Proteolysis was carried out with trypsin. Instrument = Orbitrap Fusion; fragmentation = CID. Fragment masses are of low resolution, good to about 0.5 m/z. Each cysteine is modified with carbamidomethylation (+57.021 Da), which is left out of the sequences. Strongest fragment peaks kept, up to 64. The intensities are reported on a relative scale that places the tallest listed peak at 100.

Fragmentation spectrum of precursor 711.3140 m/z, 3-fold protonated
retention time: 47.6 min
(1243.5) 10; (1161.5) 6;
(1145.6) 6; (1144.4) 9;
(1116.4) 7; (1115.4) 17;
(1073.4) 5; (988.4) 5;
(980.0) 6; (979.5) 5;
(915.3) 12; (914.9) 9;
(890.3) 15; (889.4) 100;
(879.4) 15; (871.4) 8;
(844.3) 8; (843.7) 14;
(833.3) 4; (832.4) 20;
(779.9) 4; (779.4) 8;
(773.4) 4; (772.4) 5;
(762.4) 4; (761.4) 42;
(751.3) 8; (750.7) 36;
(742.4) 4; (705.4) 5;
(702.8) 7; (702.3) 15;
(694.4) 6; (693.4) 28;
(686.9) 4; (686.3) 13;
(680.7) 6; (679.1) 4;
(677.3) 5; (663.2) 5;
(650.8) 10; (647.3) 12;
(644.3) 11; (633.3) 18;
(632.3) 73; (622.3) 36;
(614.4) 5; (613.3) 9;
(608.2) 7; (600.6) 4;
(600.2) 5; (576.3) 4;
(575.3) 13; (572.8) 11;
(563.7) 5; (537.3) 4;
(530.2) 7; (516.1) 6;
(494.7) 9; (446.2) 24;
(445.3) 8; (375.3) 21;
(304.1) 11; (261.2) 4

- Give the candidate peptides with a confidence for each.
  KEGDDVGAEGDAVGAEGEAAER
P(correct): 99%

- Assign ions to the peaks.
  y9: 889.4
y6: 632.3
y7: 761.4
b13++: 622.3
b16++: 750.7
y4: 446.2
y3: 375.3
y8: 832.4
y6 isotope: 633.3
y9 isotope: 890.3
b19++: 879.4
b18++: 843.7
b15++: 686.3
y5: 575.3
b20++: 915.3
b12++: 572.8
b6: 644.3
y2: 304.1
b13: 1243.5
b14++: 650.8
b13-H2O++: 613.3
y10++: 494.7
b12: 1144.4
y9++: 445.3
y9-H2O: 871.4
b17++: 779.4
y11++: 530.2
y14++: 680.7
b12 isotope: 1145.6
b8: 772.4
b11: 1073.4
b21++: 979.5
b15-H2O++: 677.3
y10: 988.4
y5 isotope: 576.3
y8 isotope: 833.3
b11++: 537.3
y7 isotope: 762.4

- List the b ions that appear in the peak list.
  b6, b8, b11, b12, b13, b14, b15, b16, b17, b18, b19, b20 and b21.